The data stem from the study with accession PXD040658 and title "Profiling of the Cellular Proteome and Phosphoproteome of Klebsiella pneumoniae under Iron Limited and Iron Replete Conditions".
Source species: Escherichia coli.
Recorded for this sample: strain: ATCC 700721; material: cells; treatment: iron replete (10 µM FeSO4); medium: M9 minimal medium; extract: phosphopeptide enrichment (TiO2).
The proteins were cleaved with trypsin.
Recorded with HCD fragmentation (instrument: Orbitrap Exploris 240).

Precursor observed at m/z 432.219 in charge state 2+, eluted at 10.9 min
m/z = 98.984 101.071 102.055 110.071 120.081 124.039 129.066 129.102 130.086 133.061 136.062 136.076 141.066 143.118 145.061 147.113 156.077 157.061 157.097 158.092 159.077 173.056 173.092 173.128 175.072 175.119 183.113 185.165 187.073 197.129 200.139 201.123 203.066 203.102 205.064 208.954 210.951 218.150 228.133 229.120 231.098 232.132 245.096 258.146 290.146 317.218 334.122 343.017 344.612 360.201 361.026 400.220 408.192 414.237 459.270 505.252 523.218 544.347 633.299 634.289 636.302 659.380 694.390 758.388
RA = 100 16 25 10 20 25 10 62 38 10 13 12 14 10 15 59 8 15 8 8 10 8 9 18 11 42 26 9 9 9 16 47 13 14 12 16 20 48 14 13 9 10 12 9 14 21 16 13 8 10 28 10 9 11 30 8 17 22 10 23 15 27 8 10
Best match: DGM[Oxidation]NLVAK (prob. 99%)
Elemental formula: C35H62N10O13S | Calculated mass: 862.4219 Da | Explained intensity: 29% | Backbone bonds with an ion: 5 of 7 | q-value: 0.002 | Taxon: Escherichia coli | Precursor neutral mass: 862.423 Da | Residues whose order the peaks leave open: D1-G2, N4-L5
Peak assignments: [(129.102, "y1-18"), (130.086, "y1-17"), (145.061, "a2"), (147.113, "y1"), (173.056, "b2"), (200.139, "y2-18"), (201.123, "y2-17"), (218.150, "y2"), (317.218, "y3"), (400.220, "precursor-64(2+)"), (544.347, "y5")]